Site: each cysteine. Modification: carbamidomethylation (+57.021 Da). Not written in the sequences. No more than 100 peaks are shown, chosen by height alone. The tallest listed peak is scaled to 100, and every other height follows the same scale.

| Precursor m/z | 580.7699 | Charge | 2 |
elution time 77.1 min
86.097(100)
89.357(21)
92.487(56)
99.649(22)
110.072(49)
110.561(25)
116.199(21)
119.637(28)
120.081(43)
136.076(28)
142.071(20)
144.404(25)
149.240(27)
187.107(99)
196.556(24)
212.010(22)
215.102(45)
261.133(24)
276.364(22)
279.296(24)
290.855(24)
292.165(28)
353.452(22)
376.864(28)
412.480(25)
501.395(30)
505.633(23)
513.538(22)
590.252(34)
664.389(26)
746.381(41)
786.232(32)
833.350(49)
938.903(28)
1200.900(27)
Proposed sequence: DVLGWGENDR
Chance of being right: 0.90
Other candidates: none found
Mods: none; Chemical formula: C49H73N15O18; Calculated monoisotopic mass: 1159.5258 Da; Measured neutral mass: 1159.525 Da
Marked peaks:
- 86.097: Imm-L/I
- 187.107: a2
- 215.102: b2
- 590.252: y5
- 833.350: y7

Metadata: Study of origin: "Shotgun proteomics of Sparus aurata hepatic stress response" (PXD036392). This one is from Sparus aurata. Experimental condition: material: liver; trial: overcrowding; time: 54 days. Proteolysis: trypsin. The instrument in this experiment was Q Exactive.